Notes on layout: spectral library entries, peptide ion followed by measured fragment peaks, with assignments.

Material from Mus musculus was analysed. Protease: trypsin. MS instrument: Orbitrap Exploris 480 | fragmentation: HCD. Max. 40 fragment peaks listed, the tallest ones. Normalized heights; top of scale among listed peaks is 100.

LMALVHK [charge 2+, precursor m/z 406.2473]
110.071 36 H immonium
120.081 13
129.102 13 y1-18
130.086 6 y1-17
136.076 25
147.113 13 y1
156.077 5
169.097 3
169.134 86
175.119 4
185.129 2 int AL
189.087 3
209.092 3
217.137 85 a2
228.106 3
237.135 6 int VH
245.132 20 b2
266.161 17 y2-18
284.172 44 y2
307.144 4
316.169 9 b3
338.182 3
349.706 8 y6^2
350.213 4
381.167 3
383.241 14 y3
392.254 4
393.263 6
421.257 15 int ALVH
439.269 4
496.325 13 y4
524.300 3
549.351 7
552.298 6
567.362 100 y5
571.310 3
585.341 3
675.349 11
680.396 3
698.402 54 y6
Est. probability: 99%

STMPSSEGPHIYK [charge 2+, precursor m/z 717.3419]
123.841 5
129.103 4 y1-18
143.082 4
147.113 7 y1
157.097 5 int PS-28
161.092 7 a2
171.077 9 b2-18
173.129 15
185.092 6 int PS
189.087 21 b2
201.124 13
272.160 5
288.204 10
302.117 18 b3-18
310.176 14 y2
423.260 4 y3
500.285 5
548.776 6 y10-18^2
557.780 74 y10^2
614.319 5
623.301 20 y11^2
657.373 4 y5
692.300 7
708.336 4 precursor-18^2
714.393 14 y6
805.384 13
816.382 5
817.390 6
843.434 5 y7
930.469 13 y8
931.431 10
932.415 14
968.452 8
1017.501 25 y9
1060.472 9
1096.540 6 y10-18
1114.553 100 y10
1161.525 8
1232.567 8
1245.596 7 y11
Est. probability: 99%

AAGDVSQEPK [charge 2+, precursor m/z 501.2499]
110.071 35
115.087 77 a2
120.081 22
129.102 50 y1-18
130.087 15 y1-17
136.076 14
143.082 62 b2
147.113 35 y1
159.077 13
171.113 11
175.119 12
187.144 38
197.129 15
215.139 22
219.080 18
244.165 35 y2
260.107 11
315.132 14 b4
373.209 21 y3
384.716 15
444.246 50
458.261 39
588.299 55 y5
657.394 22
687.367 38 y6
691.281 11
704.356 14
726.299 13
736.351 16
739.382 21
741.387 22
755.284 13
786.436 49
802.392 16 y7
815.326 11
833.400 12
859.416 100 y8
887.483 26
890.421 52
930.447 12 y9
Est. probability: 99%